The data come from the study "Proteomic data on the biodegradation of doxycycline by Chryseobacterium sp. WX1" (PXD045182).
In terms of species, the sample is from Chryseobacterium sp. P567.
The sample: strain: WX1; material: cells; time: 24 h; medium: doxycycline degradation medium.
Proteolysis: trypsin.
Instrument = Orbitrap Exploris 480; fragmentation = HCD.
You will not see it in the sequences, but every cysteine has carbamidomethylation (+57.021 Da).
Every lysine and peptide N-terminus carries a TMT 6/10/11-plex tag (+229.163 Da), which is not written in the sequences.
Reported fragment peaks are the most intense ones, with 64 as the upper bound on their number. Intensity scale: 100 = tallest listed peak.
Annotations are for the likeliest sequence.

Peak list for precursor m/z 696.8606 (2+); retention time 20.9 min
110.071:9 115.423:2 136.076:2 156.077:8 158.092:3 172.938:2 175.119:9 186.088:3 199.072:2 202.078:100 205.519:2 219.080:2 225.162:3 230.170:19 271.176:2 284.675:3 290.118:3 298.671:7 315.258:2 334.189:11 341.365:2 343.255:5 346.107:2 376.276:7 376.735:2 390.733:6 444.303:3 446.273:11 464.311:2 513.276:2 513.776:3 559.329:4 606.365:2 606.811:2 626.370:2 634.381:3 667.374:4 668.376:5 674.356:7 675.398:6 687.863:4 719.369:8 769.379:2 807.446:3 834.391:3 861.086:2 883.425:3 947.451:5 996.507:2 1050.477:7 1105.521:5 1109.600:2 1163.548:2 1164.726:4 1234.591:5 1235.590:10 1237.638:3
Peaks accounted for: 175.119 -> y1; 446.273 -> y4; 719.369 -> y7; 834.391 -> y8; 1050.477 -> y10; 343.255 -> b1; 444.303 -> b2; 559.329 -> b3; 674.356 -> b4; 947.451 -> b7; 1105.521 -> b9; 158.092 -> y1-NH3; 271.176 -> y2-NH3; 315.258 -> a1; 687.863 -> precursor-H2O 2+; 230.170 -> intact tag
Top hit: ITDDASDSALR
ID confidence: almost certain, 99%
Competing matches: none
PTMs: only the fixed ones; Formula: C54[13C]4H98N15[15N]O23; Theoretical neutral mass: 1391.7095 Da; Precursor mass error: -2.1 ppm; Share of listed intensity explained: 28%; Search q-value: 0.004; Termini: one end was not made by the enzyme